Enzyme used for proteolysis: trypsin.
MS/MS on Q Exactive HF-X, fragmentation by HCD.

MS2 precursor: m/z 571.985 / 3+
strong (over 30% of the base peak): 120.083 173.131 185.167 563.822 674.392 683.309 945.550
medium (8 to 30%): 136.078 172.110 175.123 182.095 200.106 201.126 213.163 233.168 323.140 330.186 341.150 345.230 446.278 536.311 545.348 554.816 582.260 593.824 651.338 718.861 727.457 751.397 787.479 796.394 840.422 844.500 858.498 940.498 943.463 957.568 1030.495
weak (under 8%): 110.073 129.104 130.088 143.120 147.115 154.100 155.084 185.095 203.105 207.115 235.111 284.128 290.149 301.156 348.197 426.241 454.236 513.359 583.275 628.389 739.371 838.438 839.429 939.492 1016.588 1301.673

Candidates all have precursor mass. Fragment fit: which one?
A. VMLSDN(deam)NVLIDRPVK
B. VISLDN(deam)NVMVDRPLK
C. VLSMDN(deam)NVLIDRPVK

Candidate B. Series b and y, matched ions: 2 for A, 12 for B and 4 for C.

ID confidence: probable, 95%
Marked peaks:
129.104 y1-18
130.088 y1-17
147.115 y1
185.167 a2
213.163 b2
513.359 y4
536.311 y9^2
593.824 y10^2
628.389 y5
651.338 y11^2
727.457 y6
739.371 b7-18
751.397 y13^2
838.438 b8-18
839.429 b8-17
858.498 y7
957.568 y8
1301.673 y11